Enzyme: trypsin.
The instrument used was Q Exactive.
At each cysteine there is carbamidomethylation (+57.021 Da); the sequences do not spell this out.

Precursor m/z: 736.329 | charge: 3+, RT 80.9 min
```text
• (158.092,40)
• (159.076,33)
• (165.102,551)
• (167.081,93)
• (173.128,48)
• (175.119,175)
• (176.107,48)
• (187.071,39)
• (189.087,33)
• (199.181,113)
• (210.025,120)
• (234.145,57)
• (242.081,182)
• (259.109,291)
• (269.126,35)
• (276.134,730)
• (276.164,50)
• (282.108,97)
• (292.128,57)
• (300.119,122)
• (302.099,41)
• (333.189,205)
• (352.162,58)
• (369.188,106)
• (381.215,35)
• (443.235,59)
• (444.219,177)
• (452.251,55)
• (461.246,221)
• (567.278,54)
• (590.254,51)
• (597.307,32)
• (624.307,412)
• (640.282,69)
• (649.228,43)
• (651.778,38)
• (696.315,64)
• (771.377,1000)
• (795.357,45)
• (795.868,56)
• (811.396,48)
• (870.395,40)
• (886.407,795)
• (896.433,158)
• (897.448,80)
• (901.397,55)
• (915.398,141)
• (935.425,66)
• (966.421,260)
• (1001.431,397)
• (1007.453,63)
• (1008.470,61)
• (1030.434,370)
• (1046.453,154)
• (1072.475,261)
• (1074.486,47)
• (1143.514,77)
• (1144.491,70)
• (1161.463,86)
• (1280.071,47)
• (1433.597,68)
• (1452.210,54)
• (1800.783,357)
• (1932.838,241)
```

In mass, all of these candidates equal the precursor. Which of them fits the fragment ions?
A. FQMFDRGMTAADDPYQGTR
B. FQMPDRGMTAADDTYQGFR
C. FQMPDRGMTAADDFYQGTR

FQMPDRGMTAADDFYQGTR (C).

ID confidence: 99%
Peaks accounted for: 175.119 -> y1, 276.164 -> y2, 333.189 -> y3, 461.246 -> y4, 624.307 -> y5, 771.377 -> y6, 886.407 -> y7, 1001.431 -> y8, 1072.475 -> y9, 1143.514 -> y10, 1800.783 -> y16, 1030.434 -> y18(2+), 276.134 -> b2, 966.421 -> b17(2+), 158.092 -> y1-NH3, 443.235 -> y4-H2O, 444.219 -> y4-NH3, 259.109 -> b2-NH3, 1046.453 -> b9-H2O, 159.076 -> internal-GT, 187.071 -> internal-AD, 292.128 -> internal-YQ, 302.099 -> internal-ADD, 369.188 -> internal-PDR